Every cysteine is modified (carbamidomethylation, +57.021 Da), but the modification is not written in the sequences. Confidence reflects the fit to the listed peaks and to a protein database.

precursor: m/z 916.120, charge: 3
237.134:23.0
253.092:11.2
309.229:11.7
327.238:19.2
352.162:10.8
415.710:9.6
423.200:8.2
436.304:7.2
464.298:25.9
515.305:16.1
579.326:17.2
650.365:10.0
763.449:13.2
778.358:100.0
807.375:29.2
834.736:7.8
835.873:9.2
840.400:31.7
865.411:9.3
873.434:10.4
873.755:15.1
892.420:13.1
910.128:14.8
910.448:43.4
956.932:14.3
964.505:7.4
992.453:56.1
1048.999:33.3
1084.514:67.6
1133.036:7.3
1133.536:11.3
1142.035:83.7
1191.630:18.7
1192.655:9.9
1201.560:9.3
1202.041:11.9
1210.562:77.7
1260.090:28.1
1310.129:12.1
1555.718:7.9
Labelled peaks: y4 (515.305); y7 2+ +GEE (415.710); y14 (1555.718); y14 2+ (778.358); y15 2+ +D (835.873); y16 2+ +I (892.420); y17 2+ +E (956.932); y18 2+ +A (992.453); y19 2+ +I (1048.999); y20 2+ +A (1084.514); y21 2+ +D (1142.035); y22 2+ +H (1210.562); y22 3+ (807.375); y23 2+ +V (1260.090); y23 3+ (840.400); b3 +KVV (327.238); b4 +H (464.298); b5 +D (579.326); b6 +A (650.365); b7 +I (763.449); b11 (1191.630); y21-H2O 2+ (1133.036); y22-H2O 2+ (1201.560); y22-NH3 2+ (1202.041); b3-H2O (309.229); a4 (436.304); parent-NH3 3+ (910.448); VH internal (237.134); HD internal (253.092); VHD internal (352.162); VHDA internal (423.200); y21-H2O 2+ M+1 (1133.536)
Rank 1: KVVHDAIAEIDGVHSESEGEEPSRR - almost certain
Mods: none; Calculated monoisotopic mass: 2745.3318 Da; Explained intensity: 91%; Backbone bonds with an ion: 12 of 24; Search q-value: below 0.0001; Source protein: R3H domain-containing protein (FRAAL6880, Q0RAN8); Species: Frankia alni; Neutral mass: 2745.338 Da

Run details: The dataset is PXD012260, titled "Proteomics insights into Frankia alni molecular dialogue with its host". Sample species: Frankia alni ACN14a. Sample conditions: strain: ACN14a. The peptides result from digestion with trypsin. The mass spectrometer used for acquisition was Q Exactive.